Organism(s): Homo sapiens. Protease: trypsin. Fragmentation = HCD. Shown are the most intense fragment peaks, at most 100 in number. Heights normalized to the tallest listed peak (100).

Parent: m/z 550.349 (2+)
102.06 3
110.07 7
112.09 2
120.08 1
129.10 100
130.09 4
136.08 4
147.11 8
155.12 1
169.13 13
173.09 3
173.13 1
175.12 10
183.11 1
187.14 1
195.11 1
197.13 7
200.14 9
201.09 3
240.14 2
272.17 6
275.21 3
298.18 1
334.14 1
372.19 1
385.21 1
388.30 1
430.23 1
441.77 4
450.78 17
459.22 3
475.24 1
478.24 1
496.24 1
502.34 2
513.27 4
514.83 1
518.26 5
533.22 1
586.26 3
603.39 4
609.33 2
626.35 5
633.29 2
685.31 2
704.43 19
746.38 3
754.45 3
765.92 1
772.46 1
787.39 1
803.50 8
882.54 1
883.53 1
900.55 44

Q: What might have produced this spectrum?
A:
1) AKPVTTNLKK (firm)

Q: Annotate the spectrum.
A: 129.10 y(1)-H2O; 130.09 y(1)-NH3; 147.11 y(1); 183.11 b(2)-NH3; 200.14 b(2); 275.21 y(2); 298.18 int(PVT); 388.30 y(3); 430.23 int(TTNL); 441.77 y(8)-H2O²⁺; 450.78 y(8)²⁺; 502.34 y(4); 513.27 int(PVTTN); 514.83 y(9)²⁺; 603.39 y(5); 626.35 int(PVTTNL); 704.43 y(6); 803.50 y(7); 882.54 y(8)-H2O; 883.53 y(8)-NH3; 900.55 y(8)